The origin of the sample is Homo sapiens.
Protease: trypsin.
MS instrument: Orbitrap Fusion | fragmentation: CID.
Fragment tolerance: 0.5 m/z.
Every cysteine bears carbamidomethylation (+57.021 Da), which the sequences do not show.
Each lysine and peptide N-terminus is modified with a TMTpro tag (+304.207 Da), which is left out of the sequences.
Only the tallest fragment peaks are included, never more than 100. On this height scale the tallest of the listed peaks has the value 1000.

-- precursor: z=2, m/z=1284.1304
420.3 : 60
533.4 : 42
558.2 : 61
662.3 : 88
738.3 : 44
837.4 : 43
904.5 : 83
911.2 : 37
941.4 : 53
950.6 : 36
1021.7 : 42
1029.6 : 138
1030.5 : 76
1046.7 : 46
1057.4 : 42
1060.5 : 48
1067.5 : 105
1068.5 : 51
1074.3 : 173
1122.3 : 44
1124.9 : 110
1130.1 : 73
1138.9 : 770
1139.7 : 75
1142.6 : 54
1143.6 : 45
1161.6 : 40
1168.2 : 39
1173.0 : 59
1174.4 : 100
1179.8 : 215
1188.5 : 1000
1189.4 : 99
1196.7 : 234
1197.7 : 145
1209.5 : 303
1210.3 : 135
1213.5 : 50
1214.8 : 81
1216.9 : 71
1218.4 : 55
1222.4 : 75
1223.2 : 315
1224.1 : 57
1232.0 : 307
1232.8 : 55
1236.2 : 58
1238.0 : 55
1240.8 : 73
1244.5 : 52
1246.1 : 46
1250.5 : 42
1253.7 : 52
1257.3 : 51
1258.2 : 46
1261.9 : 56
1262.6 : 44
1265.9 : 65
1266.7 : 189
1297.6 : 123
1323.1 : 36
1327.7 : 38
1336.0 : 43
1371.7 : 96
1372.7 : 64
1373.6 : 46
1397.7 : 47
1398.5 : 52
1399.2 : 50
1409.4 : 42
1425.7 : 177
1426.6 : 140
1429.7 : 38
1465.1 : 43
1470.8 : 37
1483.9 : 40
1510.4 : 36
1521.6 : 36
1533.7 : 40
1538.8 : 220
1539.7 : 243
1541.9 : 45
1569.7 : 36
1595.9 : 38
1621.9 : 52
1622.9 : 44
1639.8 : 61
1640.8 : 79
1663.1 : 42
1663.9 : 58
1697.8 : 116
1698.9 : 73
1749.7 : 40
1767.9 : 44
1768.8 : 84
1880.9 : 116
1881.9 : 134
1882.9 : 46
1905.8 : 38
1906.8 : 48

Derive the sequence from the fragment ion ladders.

Precursor (2+) at m/z 1284.1304: neutral mass 2566.246 Da.

y-ion ladder, read starting at the C-terminus, from H2O plus a proton (19.018):
y(n) 558.2: +539.2 = an unassigned stretch
y(n) 1029.6: +471.4 = an unassigned stretch
y(n) 1142.6: +113.0 = L/I
y(n) 1371.7: +229.1 = a gap that fits D + N, or Q + T (order open)
y(n) 1663.9: +292.2 = a gap that fits E + Y (order open)
y(n) 1905.8: +241.9 = a gap that fits E + L/I, or N + Q (order open)
From: last y ion; to: whole peptide (MH+); difference: 661.5 = an unassigned stretch

Reading the b ions from the N-terminus, with a proton (1.007) as the start:
b1 420.3: +419.3 = D with the terminal +304.21
b2 533.4: +113.1 = L/I
b3 662.3: +128.9 = E
b5 904.5: +242.2 = a gap that fits E + L/I, or N + Q (order open)
b6 1067.5: +163.0 = Y
b7 1196.7: +129.2 = E
b8 1297.6: +100.9 = T
b9 1425.7: +128.1 = Q
b10 1538.8: +113.1 = L/I
b11 1639.8: +101.0 = T
b12 1767.9: +128.1 = Q
b13 1880.9: +113.0 = L/I

Given the precursor mass, the b ion at 1880.9 and the y ion at 558.2 break bonds that are 129.2 apart: E

What the steps support is DLE<242.2>YETQLTQLE<539.2>; they leave the rest open. Read L as L or I.

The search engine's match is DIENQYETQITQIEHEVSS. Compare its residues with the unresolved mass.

242.2 = NQ (calculated 242.102)
539.2 = HEVSS (calculated 539.234)
Peptide mass: 2566.236 Da (calculated).

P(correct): 99%
Peak labels: 420.3 [b1] | 533.4 [b2] | 558.2 [y5] | 662.3 [b3] | 904.5 [b5] | 1029.6 [y9] | 1030.5 [y9 13C] | 1067.5 [b6] | 1068.5 [b6 13C] | 1074.3 [b15^2 or y18^2] | 1138.9 [b16^2] | 1142.6 [y10] | 1143.6 [y10 13C] | 1188.5 [b17^2] | 1196.7 [b7] | 1197.7 [b7 13C] | 1232.0 [b18^2] | 1253.7 [y11-NH3] | 1297.6 [b8] | 1371.7 [y12] | 1372.7 [y12 13C] | 1397.7 [a9] | 1425.7 [b9] | 1426.6 [b9 13C] | 1538.8 [b10] | 1539.7 [b10 13C] | 1621.9 [b11-H2O] | 1639.8 [b11] | 1663.9 [y14] | 1767.9 [b12] | 1880.9 [b13] | 1881.9 [b13 13C] | 1905.8 [y16] | 1906.8 [y16 13C]